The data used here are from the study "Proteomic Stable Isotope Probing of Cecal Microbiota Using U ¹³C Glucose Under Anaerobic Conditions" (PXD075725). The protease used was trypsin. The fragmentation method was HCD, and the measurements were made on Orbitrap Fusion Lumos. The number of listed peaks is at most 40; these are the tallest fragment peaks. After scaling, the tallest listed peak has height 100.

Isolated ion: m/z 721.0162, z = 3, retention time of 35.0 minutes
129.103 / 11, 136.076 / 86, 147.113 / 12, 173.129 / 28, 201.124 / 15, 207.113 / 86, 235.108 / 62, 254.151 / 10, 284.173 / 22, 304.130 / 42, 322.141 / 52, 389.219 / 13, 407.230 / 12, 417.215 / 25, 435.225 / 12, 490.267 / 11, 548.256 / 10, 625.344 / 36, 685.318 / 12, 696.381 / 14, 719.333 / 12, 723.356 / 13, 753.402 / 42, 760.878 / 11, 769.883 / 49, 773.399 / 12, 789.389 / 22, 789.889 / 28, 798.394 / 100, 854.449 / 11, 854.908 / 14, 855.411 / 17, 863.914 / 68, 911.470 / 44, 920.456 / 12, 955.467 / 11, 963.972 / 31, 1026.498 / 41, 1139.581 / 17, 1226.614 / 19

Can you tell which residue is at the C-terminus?
K, lysine.

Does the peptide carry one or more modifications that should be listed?
Negative.

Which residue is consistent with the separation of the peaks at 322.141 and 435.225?
It works out to 113.084, which fits leucine or isoleucine (L/I) (residue mass 113.084).

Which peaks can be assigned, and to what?
- 129.103: y1-H2O
- 136.076: imm(Y)
- 147.113: y1
- 173.129: int. SL-CO
- 201.124: int. SL
- 207.113: a2
- 235.108: b2
- 284.173: y2
- 304.130: b3-H2O
- 322.141: b3
- 407.230: a4
- 417.215: b4-H2O
- 435.225: b4
- 548.256: b5-H2O
- 625.344: y6
- 696.381: y7
- 753.402: y8
- 760.878: y16-H2O(2+)
- 769.883: y16(2+)
- 789.389: y17-H2O(2+)
- 789.889: y17-H2O(2+) iso1
- 798.394: y17(2+)
- 854.449: y9
- 854.908: y18-H2O(2+)
- 855.411: y18-H2O(2+) iso1
- 863.914: y18(2+)
- 911.470: y10
- 920.456: y19(2+)
- 955.467: y20-NH3(2+)
- 963.972: y20(2+)
- 1026.498: y11
- 1139.581: y12
- 1226.614: y13

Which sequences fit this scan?
YASLMGPNTSLDGTGAGGNIHK
Probability: 99%